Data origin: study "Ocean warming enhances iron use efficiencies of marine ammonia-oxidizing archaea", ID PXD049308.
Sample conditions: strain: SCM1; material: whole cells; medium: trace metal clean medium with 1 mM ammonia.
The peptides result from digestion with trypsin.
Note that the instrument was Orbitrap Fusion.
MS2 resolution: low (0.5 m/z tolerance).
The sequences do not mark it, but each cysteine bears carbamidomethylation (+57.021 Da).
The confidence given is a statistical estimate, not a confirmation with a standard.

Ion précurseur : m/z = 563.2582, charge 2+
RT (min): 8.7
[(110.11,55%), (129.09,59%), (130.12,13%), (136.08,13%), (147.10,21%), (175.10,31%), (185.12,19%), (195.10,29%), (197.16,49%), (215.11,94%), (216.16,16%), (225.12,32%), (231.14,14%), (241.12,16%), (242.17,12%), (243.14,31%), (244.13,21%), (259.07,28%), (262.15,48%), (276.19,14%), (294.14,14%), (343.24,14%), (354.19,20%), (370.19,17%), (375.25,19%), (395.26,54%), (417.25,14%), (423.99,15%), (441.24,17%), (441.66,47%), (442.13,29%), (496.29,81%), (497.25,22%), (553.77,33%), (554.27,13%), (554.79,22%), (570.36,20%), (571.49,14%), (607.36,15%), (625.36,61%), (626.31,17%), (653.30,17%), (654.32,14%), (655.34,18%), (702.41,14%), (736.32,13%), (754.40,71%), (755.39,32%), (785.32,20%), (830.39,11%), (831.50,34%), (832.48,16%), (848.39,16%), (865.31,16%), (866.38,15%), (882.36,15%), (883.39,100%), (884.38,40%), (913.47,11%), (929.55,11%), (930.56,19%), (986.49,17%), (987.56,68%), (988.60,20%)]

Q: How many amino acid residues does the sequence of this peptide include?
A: Residue count: 9.

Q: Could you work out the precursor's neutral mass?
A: Subtract 1.00728 from the m/z and multiply the result by 2: 1124.502 Da.

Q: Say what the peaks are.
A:
y1 175.10
y3 395.26
y4 496.29
y5 625.36
y6 754.40
y7 883.39
b2 243.14
y5-18 607.36
y6-18 736.32
b2-18 225.12
b3-18 354.19
a2 215.11
parent-18(2+) 553.77
immonium Y 136.08
y4+i 497.25
y5+i 626.31
y6+i 755.39
y7+i 884.38

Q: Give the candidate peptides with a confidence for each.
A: {"ELEEETGYR": "99%"}